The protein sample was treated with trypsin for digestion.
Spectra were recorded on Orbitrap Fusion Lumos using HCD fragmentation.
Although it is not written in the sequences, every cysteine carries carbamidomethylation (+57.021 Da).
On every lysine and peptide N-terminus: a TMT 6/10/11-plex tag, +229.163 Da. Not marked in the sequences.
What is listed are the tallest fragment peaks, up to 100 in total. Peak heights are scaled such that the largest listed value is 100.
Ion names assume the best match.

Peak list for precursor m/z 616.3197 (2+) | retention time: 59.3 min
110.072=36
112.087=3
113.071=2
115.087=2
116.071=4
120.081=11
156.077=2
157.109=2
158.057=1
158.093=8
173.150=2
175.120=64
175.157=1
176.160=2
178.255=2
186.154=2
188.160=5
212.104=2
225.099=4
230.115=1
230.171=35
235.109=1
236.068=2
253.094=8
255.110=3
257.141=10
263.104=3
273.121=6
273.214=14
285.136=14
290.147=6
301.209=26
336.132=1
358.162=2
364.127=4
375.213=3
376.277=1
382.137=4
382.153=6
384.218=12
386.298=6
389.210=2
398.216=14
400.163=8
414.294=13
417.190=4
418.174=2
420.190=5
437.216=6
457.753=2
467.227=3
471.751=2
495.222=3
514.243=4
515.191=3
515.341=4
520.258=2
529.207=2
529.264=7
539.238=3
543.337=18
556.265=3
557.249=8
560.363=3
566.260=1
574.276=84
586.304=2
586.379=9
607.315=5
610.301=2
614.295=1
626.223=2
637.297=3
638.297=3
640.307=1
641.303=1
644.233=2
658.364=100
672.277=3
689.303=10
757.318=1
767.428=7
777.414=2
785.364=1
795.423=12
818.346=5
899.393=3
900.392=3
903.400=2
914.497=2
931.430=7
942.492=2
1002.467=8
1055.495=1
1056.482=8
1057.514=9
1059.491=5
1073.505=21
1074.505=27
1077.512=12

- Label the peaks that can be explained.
  y_1 175.120, y_2 290.147, y_3 437.216, y_4 574.276, y_5 689.303, y_6 818.346, y_7 931.430, b_1 301.209, b_2 414.294, b_3 543.337, b_4 658.364, b_5 795.423, b_5²⁺ 398.216, b_6 942.492, b_6²⁺ 471.751, b_7 1057.514, b_7²⁺ 529.264, y_1-H2O 157.109, y_1-NH3 158.093, y_2-NH3 273.121, y_3-NH3 420.190, y_4-H2O 556.265, y_4-NH3 557.249, y_5-NH3 672.277, b_5-H2O 777.414, b_5-H2O²⁺ 389.210, b_7-H2O²⁺ 520.258, a_1 273.214, a_2 386.298, a_3 515.341, a_5 767.428, a_6 914.497, precursor-H2O²⁺ 607.315, internal DH-CO 225.099, internal FD-CO 235.109, internal DH 253.094, internal HF-CO 257.141, internal FD 263.104, internal HF 285.136, internal IED 358.162, internal EDH-H2O 364.127, internal EDH 382.137, internal DHF 400.163, internal IEDH 495.222, internal DHFD 515.191, internal EDHF 529.207, imm(H) 110.072, imm(R-NH3) 112.087, imm(F) 120.081, intact tag 230.171

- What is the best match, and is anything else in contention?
  AIEDHFDR
How sure: 0.99

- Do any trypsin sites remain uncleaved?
  No.

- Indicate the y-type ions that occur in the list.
  y1, y2, y3, y4, y5, y6 and y7.